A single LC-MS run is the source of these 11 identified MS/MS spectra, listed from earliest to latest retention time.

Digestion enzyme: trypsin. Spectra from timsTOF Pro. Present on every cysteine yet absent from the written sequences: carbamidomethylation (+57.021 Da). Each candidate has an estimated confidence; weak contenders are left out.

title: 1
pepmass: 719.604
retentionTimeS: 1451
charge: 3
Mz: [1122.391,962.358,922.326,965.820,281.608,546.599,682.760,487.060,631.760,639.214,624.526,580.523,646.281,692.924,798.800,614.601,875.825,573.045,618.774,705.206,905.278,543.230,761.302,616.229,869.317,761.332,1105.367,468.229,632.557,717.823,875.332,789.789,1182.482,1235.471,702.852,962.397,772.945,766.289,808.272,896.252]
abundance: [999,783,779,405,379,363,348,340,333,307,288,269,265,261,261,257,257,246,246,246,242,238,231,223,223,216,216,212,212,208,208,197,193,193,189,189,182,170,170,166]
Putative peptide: WGM(+15.99)GNCAELCSNDSDCHK [0.90]
Chemical formula: C83H125N27O33S4
Matched intensity: 38%
Bond coverage: 6 of 17
Order not shown by the fragments: W1-A7, D13-K18
Ions assigned: [(682.760, "y11²⁺"), (705.206, "b6-NH3"), (761.302, "y6"), (789.789, "y13-NH3²⁺"), (875.332, "y7"), (905.278, "b8-NH3"), (922.326, "b8"), (962.358, "y8"), (1105.367, "y9-NH3"), (1122.391, "y9"), (1235.471, "y10")]

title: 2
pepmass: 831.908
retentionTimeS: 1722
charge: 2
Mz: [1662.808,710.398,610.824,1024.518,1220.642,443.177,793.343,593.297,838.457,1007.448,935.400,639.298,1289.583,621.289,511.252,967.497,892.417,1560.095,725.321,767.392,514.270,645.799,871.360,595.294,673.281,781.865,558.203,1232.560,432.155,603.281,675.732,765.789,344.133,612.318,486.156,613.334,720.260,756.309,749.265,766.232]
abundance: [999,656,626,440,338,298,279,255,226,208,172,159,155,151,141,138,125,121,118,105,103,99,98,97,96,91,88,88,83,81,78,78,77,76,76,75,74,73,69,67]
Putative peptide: EPSEPVGEQPVGQGPR [0.99]
Chemical formula: C70H111N21O26
Matched intensity: 63%
Bond coverage: 8 of 15
Protein match: Zona pellucida sperm-binding protein 3 (LOC115157422, A0A674DGU2)
Order not shown by the fragments: P2-E4, P5-V6, G12-R16
Ions assigned: [(443.177, "b4"), (511.252, "internal PVGEQ"), (514.270, "y5"), (610.824, "y12²⁺"), (613.334, "y6"), (621.289, "b6-H2O"), (639.298, "b6"), (710.398, "y7"), (767.392, "y15²⁺"), (838.457, "y8"), (935.400, "b9-H2O"), (967.497, "y9"), (1024.518, "y10"), (1220.642, "y12"), (1662.808, "precursor")]

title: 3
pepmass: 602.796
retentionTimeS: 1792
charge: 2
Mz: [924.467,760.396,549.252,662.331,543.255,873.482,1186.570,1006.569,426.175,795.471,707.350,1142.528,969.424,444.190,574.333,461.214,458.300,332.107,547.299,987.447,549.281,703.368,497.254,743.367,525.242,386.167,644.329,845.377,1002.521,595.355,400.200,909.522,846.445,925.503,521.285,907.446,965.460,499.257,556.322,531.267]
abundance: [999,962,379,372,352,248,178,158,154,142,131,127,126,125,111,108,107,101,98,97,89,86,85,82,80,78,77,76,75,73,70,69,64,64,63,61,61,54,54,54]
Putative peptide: SDEIGEQALSR [0.99]
Chemical formula: C48H81N15O21
Matched intensity: 28%
Bond coverage: 5 of 10
Order not shown by the fragments: S1-D2, Q7-R11
Ions assigned: [(332.107, "b3"), (386.167, "internal GEQA"), (556.322, "y5-H2O"), (574.333, "y5"), (703.368, "y6"), (743.367, "y7-NH3"), (760.396, "y7"), (873.482, "y8"), (1002.521, "y9")]

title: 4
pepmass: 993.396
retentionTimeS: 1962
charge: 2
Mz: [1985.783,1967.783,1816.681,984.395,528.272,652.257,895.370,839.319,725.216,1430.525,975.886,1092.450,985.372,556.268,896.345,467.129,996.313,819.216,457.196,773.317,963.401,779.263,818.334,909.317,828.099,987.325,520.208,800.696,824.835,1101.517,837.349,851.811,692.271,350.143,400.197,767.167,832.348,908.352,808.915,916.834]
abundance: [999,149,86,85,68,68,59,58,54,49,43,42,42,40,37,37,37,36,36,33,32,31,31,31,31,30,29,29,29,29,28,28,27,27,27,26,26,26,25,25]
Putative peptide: AVNDGVM(+15.99)DCLGGEDEM(+15.99)NK [0.90]
Chemical formula: C76H124N22O34S3
Matched intensity: 55%
Bond coverage: 5 of 17
Protein match: trypsin (CFI, A0A673W3Y2)
Order not shown by the fragments: A1-V2, N3-G5, M7-D8, C9-E13, D14-K18
Ions assigned: [(457.196, "b5"), (520.208, "y4-NH3"), (528.272, "a6"), (556.268, "b6"), (652.257, "y5"), (818.334, "b8"), (908.352, "y16²⁺"), (984.395, "precursor-H2O²⁺"), (1430.525, "y12"), (1985.783, "precursor")]

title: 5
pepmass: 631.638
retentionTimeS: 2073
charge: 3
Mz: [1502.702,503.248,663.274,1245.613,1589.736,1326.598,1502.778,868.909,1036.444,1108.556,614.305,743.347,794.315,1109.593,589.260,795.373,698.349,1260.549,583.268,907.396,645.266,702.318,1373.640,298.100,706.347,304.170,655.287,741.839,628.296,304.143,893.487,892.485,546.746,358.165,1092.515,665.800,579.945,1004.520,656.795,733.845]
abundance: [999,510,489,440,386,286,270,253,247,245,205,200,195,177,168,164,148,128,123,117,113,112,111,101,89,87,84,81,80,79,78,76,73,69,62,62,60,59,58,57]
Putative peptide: GVFSPCHSEIRPDTYK [0.90]
Chemical formula: C83H125N23O26S
Matched intensity: 45%
Bond coverage: 7 of 15
Order not shown by the fragments: G1-V2, P5-C6, S8-E9, I10-D13, T14-K16
Ions assigned: [(304.170, "b3"), (614.305, "y10-H2O²⁺"), (741.839, "b13²⁺"), (743.347, "y12-NH3²⁺"), (795.373, "y13²⁺"), (868.909, "y14²⁺"), (892.485, "y7"), (893.487, "y7 isotope"), (1004.520, "y8-NH3"), (1108.556, "y9"), (1245.613, "y10"), (1502.702, "y12"), (1589.736, "y13")]

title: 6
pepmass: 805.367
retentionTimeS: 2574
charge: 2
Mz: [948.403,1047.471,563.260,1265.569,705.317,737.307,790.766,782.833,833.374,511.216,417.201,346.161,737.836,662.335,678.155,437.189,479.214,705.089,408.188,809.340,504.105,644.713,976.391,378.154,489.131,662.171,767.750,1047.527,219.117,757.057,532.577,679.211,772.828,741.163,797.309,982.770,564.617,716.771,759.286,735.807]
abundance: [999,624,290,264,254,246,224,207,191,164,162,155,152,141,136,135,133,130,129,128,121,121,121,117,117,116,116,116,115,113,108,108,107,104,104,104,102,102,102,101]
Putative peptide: ALCAFVDQTNEEGR [0.90]
Chemical formula: C66H104N20O25S
Matched intensity: 41%
Bond coverage: 5 of 13
Order not shown by the fragments: A1-C3, A4-F5, T9-R14
Ions assigned: [(408.188, "y7-H2O²⁺"), (563.260, "b5"), (662.335, "b6"), (705.317, "y6"), (833.374, "y7"), (948.403, "y8"), (1047.471, "y9"), (1265.569, "y11")]

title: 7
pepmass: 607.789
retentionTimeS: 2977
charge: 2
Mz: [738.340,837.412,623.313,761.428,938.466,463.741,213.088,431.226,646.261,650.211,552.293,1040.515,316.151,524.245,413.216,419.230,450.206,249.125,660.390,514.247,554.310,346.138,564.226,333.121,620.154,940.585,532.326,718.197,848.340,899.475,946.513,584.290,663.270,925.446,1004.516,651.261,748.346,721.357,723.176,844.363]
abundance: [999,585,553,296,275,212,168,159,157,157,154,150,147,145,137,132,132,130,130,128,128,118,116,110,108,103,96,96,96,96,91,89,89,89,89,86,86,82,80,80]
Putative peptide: EFTVDVGYER [0.99]
Chemical formula: C54H79N13O19
Matched intensity: 44%
Bond coverage: 6 of 9
Order not shown by the fragments: E1-F2, Y8-R10
Ions assigned: [(249.125, "a2"), (316.151, "internal TVD"), (450.206, "y3-NH3"), (524.245, "y4"), (623.313, "y5"), (738.340, "y6"), (748.346, "b7"), (837.412, "y7"), (938.466, "y8")]

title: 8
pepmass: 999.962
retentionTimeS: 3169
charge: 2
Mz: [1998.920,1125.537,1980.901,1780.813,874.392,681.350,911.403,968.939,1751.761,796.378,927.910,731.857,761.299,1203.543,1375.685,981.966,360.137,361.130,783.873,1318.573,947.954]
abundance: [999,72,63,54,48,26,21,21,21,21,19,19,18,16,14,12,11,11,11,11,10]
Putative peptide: AFCTGSHITLDDGTFQTK [0.99]
Chemical formula: C86H131N23O30S
Matched intensity: 90%
Bond coverage: 9 of 17
Protein match: Si:ch211-284e20.8 (si:ch211-284e20.8, A0A674AQ73)
Order not shown by the fragments: A1-F2, C3-G5, T9-L10, G13-Q16, T17-K18
Ions assigned: [(361.130, "b3-H2O"), (681.350, "y6"), (731.857, "y13²⁺"), (761.299, "b7"), (796.378, "y7"), (874.392, "b8"), (911.403, "y8"), (1125.537, "y10"), (1203.543, "b11"), (1318.573, "b12"), (1375.685, "y12"), (1751.761, "b16"), (1780.813, "y16"), (1998.920, "precursor")]

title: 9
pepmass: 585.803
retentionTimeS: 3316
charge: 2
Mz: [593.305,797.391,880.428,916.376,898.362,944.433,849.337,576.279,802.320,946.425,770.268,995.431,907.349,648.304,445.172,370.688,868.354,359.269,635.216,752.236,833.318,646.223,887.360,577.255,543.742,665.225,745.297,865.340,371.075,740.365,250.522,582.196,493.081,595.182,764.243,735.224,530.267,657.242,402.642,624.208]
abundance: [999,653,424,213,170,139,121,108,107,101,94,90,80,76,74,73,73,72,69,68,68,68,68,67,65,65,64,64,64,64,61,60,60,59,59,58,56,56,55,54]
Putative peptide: LLM(+15.99)GFPTYGR [0.90]
Chemical formula: C54H83N13O14S
Matched intensity: 49%
Bond coverage: 4 of 9
Order not shown by the fragments: P6-R10
Ions assigned: [(370.688, "y6²⁺"), (576.279, "y5-NH3"), (593.305, "y5"), (740.365, "y6"), (797.391, "y7"), (880.428, "y8-CH4SO"), (944.433, "y8")]

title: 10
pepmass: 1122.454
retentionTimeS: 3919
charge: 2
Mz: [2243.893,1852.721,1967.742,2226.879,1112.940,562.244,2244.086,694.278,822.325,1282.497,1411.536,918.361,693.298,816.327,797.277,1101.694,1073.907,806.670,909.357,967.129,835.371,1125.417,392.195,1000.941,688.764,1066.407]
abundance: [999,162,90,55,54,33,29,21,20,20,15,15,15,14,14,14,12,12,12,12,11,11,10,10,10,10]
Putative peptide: IYDPTNEEDDMVEMEEER [0.90]
Chemical formula: C91H138N22O40S2
Matched intensity: 82%
Bond coverage: 7 of 17
Order not shown by the fragments: I1-Y2, P4-E7, D9-V12, E15-R18
Ions assigned: [(562.244, "y4"), (693.298, "y5"), (816.327, "b7-NH3"), (822.325, "y6"), (918.361, "y15-NH3²⁺"), (1282.497, "y10"), (1411.536, "y11"), (1852.721, "y15"), (1967.742, "y16"), (2243.893, "precursor")]

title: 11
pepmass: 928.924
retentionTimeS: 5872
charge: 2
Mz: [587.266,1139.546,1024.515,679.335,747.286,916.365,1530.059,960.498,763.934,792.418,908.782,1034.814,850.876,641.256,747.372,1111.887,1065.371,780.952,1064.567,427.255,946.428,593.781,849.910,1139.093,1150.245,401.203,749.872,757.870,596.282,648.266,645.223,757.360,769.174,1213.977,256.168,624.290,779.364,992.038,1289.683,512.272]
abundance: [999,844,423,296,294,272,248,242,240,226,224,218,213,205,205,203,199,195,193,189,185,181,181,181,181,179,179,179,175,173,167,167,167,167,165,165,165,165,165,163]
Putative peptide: AELSDAMDTMIEEVFR [0.90]
Chemical formula: C78H125N19O29S2
Matched intensity: 34%
Bond coverage: 6 of 15
Order not shown by the fragments: A1-S4, D5-A6, T9-M10, E12-R16
Ions assigned: [(401.203, "b4"), (587.266, "b6"), (679.335, "y5"), (792.418, "y6"), (916.365, "b9-H2O"), (1024.515, "y8"), (1139.546, "y9")]